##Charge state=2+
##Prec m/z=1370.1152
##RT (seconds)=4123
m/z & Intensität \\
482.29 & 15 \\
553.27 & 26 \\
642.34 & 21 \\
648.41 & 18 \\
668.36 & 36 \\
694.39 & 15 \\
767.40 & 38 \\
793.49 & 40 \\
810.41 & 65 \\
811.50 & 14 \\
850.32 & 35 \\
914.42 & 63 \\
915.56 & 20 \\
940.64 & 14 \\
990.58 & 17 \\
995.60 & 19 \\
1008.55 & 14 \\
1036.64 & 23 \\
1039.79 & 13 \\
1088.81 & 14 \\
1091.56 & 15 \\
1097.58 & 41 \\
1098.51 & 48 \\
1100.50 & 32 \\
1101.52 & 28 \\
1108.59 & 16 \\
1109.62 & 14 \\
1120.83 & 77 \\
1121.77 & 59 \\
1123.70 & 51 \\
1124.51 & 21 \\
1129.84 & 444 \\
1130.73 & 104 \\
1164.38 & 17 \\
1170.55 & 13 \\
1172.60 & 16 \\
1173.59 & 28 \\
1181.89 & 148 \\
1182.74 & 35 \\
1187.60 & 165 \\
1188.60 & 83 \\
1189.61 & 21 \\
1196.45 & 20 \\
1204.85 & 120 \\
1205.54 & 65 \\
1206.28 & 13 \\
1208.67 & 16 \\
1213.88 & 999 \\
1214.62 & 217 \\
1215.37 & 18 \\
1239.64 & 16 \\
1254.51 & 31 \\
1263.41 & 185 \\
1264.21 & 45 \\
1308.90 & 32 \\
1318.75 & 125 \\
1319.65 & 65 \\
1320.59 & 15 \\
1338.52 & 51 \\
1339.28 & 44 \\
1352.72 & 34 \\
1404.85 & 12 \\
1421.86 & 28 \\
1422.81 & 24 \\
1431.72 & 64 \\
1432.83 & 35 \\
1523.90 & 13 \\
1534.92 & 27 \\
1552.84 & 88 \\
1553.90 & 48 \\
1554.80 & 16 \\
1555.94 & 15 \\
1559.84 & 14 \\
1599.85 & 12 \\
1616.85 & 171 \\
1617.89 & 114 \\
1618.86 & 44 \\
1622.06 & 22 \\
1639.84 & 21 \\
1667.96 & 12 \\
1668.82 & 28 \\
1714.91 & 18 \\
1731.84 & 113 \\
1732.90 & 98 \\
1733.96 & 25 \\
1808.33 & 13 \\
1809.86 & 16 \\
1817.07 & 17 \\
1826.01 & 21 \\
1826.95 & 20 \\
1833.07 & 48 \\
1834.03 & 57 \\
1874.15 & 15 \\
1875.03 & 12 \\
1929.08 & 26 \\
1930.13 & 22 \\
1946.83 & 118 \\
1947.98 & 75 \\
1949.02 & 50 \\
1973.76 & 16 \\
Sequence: VDVPAPDVNTN(deam)GQIMSWM(ox)VDEYNK
Estimated probability: 99%
Modified residues: deamidation on N11 and oxidation on M18
Chemical formula: C118H179N29O42S2
Monoisotopic mass: 2738.2204 Da
Error: -1.7 ppm
Share of listed intensity explained: 63%
Precursor neutral mass: 2738.216 Da
Fragment annotation: 553.27 y4, 668.36 y5, 767.40 y6, 914.42 y7, 1100.50 y8, 1187.60 y9, 1318.75 y10, 1431.72 y11, 1616.85 y13, 1731.84 y14, 1946.83 y16, 1129.84 y19(2+), 1213.88 y21(2+), 1263.41 y22(2+), 793.49 b8, 1123.70 b11, 1421.86 b14, 1552.84 b15, 1639.84 b16, 1826.01 b17, 1204.85 y21-H2O(2+), 1534.92 b15-H2O, 915.56 y7 13C, 1101.52 y8 13C, 1124.51 b11 13C, 1188.60 y9 13C, 1319.65 y10 13C, 1422.81 b14 13C, 1432.83 y11 13C, 1553.90 b15 13C, 1617.89 y13 13C, 1732.90 y14 13C, 1826.95 b17 13C, 1947.98 y16 13C

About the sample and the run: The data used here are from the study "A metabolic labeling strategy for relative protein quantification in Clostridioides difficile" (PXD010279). The sample derives from Clostridioides difficile 630. The protein sample was treated with trypsin for digestion. Setup: LTQ Orbitrap Velos, CID. Expect fragment mass errors of up to 0.5 m/z.